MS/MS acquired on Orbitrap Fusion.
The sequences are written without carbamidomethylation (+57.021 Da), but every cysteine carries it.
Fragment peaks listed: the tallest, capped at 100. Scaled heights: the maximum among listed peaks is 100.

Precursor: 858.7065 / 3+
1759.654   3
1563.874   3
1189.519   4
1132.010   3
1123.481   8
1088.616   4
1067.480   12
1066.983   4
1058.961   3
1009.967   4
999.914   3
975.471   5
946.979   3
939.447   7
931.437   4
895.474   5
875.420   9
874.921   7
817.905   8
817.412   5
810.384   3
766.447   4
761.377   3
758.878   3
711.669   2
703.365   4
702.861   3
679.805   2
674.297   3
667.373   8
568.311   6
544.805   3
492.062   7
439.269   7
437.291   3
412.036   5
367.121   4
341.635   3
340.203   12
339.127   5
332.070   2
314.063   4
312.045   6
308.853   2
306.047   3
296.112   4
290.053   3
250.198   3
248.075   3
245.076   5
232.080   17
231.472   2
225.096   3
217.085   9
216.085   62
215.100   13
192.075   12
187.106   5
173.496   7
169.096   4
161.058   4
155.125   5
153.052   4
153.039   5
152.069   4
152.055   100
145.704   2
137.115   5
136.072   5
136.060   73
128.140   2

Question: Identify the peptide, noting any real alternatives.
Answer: VDEDS[Phospho]AEDTQSNDGK[Label:13C(6)15N(2)]EVVEVGQK[Label:13C(6)15N(2)]
Certainty: 99%

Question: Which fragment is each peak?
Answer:
| m/z | ion |
|---|---|
| 155.125 | y_1 |
| 340.203 | y_3 |
| 439.269 | y_4 |
| 568.311 | y_5 |
| 667.373 | y_6 |
| 766.447 | y_7 |
| 895.474 | y_8 |
| 1088.616 | y_10 |
| 544.805 | y_10²⁺ |
| 702.861 | y_13²⁺ |
| 817.412 | y_15²⁺ |
| 874.921 | y_16²⁺ |
| 939.447 | y_17²⁺ |
| 215.100 | b_2 |
| 137.115 | y_1-H2O |
| 1066.983 | y_20-H3PO4²⁺ |
| 187.106 | a_2 |
| 703.365 | y_13²⁺ isotope |
| 817.905 | y_15²⁺ isotope |
| 875.420 | y_16²⁺ isotope |

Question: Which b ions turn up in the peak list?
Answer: b2.

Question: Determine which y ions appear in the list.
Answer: y1, y3, y4, y5, y6, y7, y8, y10, y13, y15, y16 and y17.

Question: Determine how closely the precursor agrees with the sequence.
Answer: Error -0.5 ppm vs. calculated m/z 858.7069.